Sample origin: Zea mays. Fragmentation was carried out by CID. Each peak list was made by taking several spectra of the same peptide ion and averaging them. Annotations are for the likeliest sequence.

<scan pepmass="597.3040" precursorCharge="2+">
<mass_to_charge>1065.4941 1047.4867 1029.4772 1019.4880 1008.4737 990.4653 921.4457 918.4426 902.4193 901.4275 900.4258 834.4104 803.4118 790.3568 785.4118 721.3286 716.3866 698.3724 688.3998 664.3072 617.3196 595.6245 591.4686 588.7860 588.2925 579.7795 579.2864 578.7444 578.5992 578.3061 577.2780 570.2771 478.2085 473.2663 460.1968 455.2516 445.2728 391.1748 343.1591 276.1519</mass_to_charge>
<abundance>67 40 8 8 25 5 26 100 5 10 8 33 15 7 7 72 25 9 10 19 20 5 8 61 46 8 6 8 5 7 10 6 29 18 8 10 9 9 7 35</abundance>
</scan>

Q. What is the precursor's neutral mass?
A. Neutral mass = 2 × (m/z − 1.00728) = 1192.593 Da.

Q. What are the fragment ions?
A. y2 276.1519; b4-NH3 343.1591; y3 391.1748; a5 445.2728; b5-H2O 455.2516; y4-H2O 460.1968; b5 473.2663; y4 478.2085; y5 577.2780; precursor-H2O++ 588.2925; precursor-NH3++ 588.7860; b7 617.3196; y6 664.3072; a8 688.3998; b8-H2O 698.3724; b8 716.3866; y7 721.3286; b9-H2O 785.4118; b9 803.4118; y8 834.4104; b10-H2O 900.4258; b10 918.4426; y9 921.4457; y10-H2O 990.4653; y10 1008.4737; a11 1019.4880; b11-H2O 1029.4772; b11 1047.4867; y11 1065.4941

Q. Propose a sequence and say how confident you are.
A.
* KGSSLGSVSDEK (high)

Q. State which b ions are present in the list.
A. b5, b7, b8, b9, b10 and b11.

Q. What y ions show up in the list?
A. y2, y3, y4, y5, y6, y7, y8, y9, y10 and y11.